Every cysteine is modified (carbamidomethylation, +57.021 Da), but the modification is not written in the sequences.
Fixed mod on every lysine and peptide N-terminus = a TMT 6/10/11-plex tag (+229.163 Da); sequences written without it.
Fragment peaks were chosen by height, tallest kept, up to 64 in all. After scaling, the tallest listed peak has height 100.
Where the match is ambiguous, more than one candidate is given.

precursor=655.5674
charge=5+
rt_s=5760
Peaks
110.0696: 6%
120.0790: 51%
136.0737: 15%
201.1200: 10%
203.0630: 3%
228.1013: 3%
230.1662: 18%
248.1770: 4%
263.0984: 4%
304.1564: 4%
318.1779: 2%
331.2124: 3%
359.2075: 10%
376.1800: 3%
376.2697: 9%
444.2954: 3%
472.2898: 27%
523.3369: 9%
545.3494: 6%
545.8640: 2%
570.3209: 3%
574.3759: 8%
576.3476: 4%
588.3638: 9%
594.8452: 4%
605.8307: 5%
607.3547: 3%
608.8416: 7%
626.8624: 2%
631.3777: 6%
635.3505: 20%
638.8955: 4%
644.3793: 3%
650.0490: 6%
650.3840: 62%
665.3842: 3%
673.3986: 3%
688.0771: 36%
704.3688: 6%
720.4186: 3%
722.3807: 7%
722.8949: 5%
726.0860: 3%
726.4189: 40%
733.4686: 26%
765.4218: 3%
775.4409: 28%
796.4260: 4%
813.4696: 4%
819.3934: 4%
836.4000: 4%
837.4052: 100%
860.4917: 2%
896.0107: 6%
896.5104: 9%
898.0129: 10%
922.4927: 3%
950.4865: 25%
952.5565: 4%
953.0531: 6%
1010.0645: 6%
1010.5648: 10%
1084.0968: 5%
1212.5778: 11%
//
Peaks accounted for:
y1 +K	376.2697
y2 +F	523.3369
y4 +PI	733.4686
y5++ +K	545.8640
y6++ +G	574.3759
y7++ +E	638.8955
y8+++ +K	545.3494
y9+++ +E	588.3638
y10+++ +E	631.3777
y11+++ +G	650.3840
y12+++ +I	688.0771
y13+++ +D	726.4189
y14+++ +F	775.4409
b1 +E	359.2075
b2 +L	472.2898
b3 +Y	635.3505
b4 +S	722.3807
b5 +D	837.4052
b6 +L	950.4865
b8 +FD	1212.5778
b4-H2O	704.3688
b5-H2O	819.3934
a1	331.2124
a2	444.2954
a3	607.3547
a6	922.4927
internal SD	203.0630
internal FD	263.0984
internal DLF	376.1800
imm F	120.0790
imm Y	136.0737
whole tag	230.1662
Sequence: ELYSDLFDIGEEKEGKPIFK, 99%
Modified residues: only the fixed ones
Monoisotopic mass: 3272.8356 Da
Precursor mass error: -10.7 ppm
Share of listed intensity explained: 79%
Bonds covered: 18 of 19
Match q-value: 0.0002

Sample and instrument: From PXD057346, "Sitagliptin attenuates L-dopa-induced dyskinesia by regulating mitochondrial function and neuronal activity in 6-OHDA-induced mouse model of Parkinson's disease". In terms of species, the sample is from Mus musculus. Sample conditions: run type: fraction series; material: striatum; mixed conditions: vehicle + L-dopa and sitagliptin + L-dopa; fraction: fraction 07. Digestion was done with trypsin. These are HCD spectra acquired on Orbitrap Exploris 240.